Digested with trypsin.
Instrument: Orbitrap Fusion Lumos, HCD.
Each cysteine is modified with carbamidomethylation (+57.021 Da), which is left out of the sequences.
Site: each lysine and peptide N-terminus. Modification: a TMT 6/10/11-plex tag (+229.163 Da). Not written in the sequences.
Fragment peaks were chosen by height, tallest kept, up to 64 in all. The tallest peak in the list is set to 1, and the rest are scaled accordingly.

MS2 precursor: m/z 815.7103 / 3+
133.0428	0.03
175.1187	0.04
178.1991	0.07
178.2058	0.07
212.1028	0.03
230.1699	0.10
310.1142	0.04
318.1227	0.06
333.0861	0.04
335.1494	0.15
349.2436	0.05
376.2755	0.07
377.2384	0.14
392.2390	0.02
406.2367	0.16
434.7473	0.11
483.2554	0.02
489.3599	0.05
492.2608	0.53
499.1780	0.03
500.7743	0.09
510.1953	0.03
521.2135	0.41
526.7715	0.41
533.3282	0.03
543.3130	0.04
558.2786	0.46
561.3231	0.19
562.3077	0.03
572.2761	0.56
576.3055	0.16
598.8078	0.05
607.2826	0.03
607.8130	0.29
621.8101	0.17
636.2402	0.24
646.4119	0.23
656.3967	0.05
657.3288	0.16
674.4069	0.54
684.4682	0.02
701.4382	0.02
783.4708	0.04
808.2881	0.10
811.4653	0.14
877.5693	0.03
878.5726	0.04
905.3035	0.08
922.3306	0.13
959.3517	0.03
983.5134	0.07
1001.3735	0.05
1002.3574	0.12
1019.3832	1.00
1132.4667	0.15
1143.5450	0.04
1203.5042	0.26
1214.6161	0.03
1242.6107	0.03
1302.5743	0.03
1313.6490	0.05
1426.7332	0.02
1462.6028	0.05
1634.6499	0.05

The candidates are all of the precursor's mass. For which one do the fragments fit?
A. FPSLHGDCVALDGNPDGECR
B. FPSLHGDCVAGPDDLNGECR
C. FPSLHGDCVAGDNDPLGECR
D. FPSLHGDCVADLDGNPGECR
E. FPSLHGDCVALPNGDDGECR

Option E: FPSLHGDCVALPNGDDGECR. Matches (b and y ions) = 26 for A, 22 for B, 22 for C, 22 for D and 28 for E.

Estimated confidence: very high
Assigned peaks: imm C(cam) 133.0428, y1 175.1187, int PN 212.1028, tag ion 230.1699, y5-NH3^2 310.1142, y2-NH3 318.1227, int GDC 333.0861, y2 335.1494, a1 349.2436, b1 377.2384, b5^2 406.2367, b6^2 434.7473, b7-H2O^2 483.2554, b7^2 492.2608, int PNGDD 499.1780, y9^2 510.1953, y4 521.2135, a3 533.3282, b3-H2O 543.3130, b3 561.3231, b8^2 572.2761, int PSLHGD 607.2826, b9^2 621.8101, y5 636.2402, a4 646.4119, b4-H2O 656.3967, b10^2 657.3288, b4 674.4069, a5 783.4708, y7 808.2881, b5 811.4653, y8-NH3 905.3035, y8 922.3306, b7 983.5134, y9-H2O 1001.3735, y9-NH3 1002.3574, y9 1019.3832, y10 1132.4667, b8 1143.5450, y11 1203.5042, a9 1214.6161, b9 1242.6107, y12 1302.5743, b10 1313.6490, b11 1426.7332, y13 1462.6028, y15 1634.6499